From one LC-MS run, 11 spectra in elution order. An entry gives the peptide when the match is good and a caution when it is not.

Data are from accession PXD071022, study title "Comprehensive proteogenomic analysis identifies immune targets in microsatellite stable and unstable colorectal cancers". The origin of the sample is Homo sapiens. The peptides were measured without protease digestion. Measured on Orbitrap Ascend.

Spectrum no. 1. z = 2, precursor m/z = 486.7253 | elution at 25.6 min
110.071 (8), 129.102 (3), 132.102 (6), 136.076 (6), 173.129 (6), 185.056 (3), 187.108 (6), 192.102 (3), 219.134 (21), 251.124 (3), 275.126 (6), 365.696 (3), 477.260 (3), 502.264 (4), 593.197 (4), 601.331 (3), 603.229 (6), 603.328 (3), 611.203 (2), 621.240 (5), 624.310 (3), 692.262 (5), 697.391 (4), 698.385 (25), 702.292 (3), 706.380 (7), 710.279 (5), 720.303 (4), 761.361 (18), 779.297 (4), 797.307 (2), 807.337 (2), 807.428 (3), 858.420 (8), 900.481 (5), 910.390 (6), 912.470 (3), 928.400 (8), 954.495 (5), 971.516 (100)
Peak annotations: none
Peptide call: unknown

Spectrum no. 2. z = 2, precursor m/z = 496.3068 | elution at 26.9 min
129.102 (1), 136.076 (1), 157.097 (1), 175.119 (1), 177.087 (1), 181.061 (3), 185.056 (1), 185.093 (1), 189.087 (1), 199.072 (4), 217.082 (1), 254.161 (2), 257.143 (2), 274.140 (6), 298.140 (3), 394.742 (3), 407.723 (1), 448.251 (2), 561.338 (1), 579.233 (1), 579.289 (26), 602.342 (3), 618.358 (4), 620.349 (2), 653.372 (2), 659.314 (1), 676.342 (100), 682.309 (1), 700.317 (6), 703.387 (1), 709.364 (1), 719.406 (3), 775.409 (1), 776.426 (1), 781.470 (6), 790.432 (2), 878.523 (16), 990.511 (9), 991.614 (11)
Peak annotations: none
Peptide call: no confident match

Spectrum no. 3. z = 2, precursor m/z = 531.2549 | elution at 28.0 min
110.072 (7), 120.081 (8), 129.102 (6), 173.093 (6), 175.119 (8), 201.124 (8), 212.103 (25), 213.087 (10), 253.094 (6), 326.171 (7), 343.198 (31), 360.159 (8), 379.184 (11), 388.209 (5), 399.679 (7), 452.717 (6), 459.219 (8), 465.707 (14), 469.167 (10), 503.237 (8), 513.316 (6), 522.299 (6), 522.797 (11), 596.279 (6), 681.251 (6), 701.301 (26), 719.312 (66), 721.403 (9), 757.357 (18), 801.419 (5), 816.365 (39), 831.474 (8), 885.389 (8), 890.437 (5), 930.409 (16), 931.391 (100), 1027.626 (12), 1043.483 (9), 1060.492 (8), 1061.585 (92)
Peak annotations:
  343.198 y_3
  388.209 b_3
  503.237 b_4
  719.312 b_6
  360.159 b_6++
  816.365 b_7
  930.409 b_8
  465.707 b_8++
  326.171 y_3-NH3
  931.391 y_8-NH3
  701.301 b_6-H2O
  399.679 b_7-H2O++
  212.103 int PN
  253.094 int HD
  469.167 int HDSE
  110.072 immonium H
Peptide call: IHHDSEPNL - near certain, 99%
PTMs: none | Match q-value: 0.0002

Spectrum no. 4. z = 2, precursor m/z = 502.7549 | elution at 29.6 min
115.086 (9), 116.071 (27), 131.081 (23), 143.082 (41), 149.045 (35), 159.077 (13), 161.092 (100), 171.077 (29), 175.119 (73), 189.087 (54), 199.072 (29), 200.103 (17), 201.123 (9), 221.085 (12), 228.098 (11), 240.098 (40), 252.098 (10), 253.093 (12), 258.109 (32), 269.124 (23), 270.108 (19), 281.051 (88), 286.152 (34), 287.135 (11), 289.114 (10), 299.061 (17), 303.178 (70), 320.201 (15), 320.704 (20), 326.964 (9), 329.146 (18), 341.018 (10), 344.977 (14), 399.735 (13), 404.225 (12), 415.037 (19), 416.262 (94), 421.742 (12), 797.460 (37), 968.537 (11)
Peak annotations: none
Peptide call: no confident match

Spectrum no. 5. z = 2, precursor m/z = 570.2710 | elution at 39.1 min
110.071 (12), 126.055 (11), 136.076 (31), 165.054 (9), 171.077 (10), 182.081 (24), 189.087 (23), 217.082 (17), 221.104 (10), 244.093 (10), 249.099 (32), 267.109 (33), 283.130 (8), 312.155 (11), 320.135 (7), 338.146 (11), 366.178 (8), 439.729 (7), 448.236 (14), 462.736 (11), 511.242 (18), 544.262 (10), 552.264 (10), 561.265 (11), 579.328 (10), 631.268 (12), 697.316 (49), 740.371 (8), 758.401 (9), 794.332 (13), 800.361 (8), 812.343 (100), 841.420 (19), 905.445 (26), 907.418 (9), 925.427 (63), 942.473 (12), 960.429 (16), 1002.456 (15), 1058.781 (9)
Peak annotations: none
Peptide call: unknown

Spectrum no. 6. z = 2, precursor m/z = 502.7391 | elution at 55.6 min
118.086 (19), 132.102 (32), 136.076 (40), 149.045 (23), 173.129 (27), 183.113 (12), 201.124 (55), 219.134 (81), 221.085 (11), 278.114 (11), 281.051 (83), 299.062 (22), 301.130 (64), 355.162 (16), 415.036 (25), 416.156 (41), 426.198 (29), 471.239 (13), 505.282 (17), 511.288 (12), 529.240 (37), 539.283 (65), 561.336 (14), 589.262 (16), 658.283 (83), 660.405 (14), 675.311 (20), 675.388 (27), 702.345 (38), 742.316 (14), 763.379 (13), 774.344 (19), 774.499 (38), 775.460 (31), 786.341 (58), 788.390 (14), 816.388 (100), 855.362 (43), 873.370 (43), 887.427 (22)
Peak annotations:
  132.102 y_1
  219.134 y_2
  301.130 b_2
  416.156 b_3
  529.240 b_4
  658.283 b_5
  786.341 b_6
  873.370 b_7
  201.124 y_2-H2O
  855.362 b_7-H2O
  136.076 immonium Y
Peptide call: YHDLEQSI - near certain, 98%
PTMs: none | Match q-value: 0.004

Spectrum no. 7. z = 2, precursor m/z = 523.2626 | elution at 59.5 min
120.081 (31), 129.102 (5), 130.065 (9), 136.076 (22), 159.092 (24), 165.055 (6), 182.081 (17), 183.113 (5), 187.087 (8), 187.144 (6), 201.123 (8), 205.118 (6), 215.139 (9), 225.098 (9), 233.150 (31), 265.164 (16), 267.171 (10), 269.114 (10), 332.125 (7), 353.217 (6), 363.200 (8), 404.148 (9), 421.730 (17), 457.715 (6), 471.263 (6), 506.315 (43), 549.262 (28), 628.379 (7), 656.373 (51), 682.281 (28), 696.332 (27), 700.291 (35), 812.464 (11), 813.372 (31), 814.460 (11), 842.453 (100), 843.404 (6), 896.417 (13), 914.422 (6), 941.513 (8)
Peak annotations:
  233.150 y_2
  225.098 b_2
  700.291 b_7
  813.372 b_8
  914.422 b_9
  457.715 b_9++
  215.139 y_2-H2O
  682.281 b_7-H2O
  896.417 b_9-H2O
Peptide call: SHSDSSVITI - very likely, 85%
PTMs: none | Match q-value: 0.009

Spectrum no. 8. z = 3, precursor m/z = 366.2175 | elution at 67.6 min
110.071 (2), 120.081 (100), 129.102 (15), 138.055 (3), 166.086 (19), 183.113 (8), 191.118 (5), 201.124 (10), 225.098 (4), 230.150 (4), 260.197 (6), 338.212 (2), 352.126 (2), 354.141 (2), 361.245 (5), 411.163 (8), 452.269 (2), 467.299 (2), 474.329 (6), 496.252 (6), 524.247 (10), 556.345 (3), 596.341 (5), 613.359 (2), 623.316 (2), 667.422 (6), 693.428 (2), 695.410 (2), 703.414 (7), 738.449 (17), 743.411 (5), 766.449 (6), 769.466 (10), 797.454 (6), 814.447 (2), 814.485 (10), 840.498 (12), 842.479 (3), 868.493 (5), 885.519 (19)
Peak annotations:
  260.197 y_2
  361.245 y_3
  474.329 y_4
  225.098 b_2
  354.141 b_3
  411.163 b_4
  524.247 b_5
  623.316 b_6
  496.252 a_5
  110.071 immonium H
Peptide call: SHEGLVLTKL - very likely, 90%
PTMs: none | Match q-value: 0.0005

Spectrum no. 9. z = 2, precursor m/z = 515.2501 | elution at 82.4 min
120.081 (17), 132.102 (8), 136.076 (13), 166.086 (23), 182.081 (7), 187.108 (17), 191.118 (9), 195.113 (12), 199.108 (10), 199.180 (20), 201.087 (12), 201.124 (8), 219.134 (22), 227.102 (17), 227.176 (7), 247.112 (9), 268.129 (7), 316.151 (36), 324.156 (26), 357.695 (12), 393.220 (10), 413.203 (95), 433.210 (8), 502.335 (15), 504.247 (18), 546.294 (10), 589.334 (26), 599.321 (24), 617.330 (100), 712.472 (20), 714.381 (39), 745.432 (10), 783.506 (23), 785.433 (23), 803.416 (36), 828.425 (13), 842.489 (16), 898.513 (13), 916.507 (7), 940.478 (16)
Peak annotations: none
Peptide call: unknown

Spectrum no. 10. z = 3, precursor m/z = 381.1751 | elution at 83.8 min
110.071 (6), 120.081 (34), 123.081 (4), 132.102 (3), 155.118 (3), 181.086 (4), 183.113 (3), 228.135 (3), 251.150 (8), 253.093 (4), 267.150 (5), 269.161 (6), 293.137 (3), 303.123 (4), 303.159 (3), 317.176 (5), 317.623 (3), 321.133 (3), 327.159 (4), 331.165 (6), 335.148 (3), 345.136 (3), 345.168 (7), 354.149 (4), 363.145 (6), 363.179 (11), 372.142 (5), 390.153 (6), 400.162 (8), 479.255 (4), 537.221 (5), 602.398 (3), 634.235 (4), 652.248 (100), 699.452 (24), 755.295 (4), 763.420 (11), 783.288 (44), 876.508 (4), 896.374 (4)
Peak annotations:
  132.102 y_1
  253.093 b_2
  390.153 b_3
  537.221 b_4
  652.248 b_5
  783.288 b_6
  896.374 b_7
  228.135 y_2-H2O
  372.142 b_3-H2O
  634.235 b_5-H2O
  317.623 b_5-H2O++
  755.295 a_6
  400.162 int HFD
  110.071 immonium H
  120.081 immonium F
Peptide call: DHHFDMINI - near certain, 99%
PTMs: none | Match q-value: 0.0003

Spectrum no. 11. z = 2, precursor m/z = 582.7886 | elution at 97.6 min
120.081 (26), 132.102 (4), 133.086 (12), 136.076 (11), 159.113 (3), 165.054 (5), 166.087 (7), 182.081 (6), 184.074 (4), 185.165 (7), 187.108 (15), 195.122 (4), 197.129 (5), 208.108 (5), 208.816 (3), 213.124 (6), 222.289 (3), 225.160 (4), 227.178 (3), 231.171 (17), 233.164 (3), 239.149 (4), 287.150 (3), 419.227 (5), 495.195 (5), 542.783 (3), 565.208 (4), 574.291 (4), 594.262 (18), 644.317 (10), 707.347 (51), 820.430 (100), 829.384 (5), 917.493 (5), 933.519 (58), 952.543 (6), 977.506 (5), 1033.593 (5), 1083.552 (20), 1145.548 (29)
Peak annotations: none
Peptide call: unidentified